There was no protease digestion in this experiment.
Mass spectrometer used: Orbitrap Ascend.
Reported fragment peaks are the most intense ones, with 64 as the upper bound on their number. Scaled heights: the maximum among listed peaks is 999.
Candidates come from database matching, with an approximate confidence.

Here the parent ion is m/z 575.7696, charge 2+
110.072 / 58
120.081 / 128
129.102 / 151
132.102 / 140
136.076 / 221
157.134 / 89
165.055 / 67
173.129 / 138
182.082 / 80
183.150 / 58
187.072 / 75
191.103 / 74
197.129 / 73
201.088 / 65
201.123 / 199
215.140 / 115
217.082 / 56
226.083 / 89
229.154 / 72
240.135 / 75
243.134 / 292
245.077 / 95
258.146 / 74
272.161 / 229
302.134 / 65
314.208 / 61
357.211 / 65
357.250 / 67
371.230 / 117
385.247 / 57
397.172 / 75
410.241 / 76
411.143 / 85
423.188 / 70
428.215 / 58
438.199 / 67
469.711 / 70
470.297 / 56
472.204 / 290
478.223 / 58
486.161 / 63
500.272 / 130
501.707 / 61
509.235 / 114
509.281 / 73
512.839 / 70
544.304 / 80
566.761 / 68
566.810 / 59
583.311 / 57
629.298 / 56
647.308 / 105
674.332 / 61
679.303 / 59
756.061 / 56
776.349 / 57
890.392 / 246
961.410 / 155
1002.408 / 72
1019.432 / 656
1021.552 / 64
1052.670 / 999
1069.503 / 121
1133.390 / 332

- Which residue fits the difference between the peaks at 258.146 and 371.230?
  The step is 113.084; leucine or isoleucine (L/I) has residue mass 113.084 and matches it.

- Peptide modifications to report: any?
  Yes, namely oxidation on M5.

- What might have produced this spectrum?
  KELEM(+15.99)ENEL
P(correct): 0.99

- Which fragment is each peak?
  b8 = 1019.432; y2-18 = 243.134; b7 = 890.392; y1 = 132.102; b4 = 500.272; b3 = 371.230; b5 = 647.308; b2-18 = 240.135; b2 = 258.146; b8-17 = 1002.408; precursor-18^2 = 566.761; b8-17^2 = 501.707; b5-64 = 583.311; b6 = 776.349; b5-18 = 629.298

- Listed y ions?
  y1.

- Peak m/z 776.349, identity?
  m/z 776.349 is assigned as b6, that is, the first 6 residues (KELEME), charge 1+.

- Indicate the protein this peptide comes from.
  Centriole and centriolar satellite protein OFD1 (OFD1, O75665), residues 932 to 940.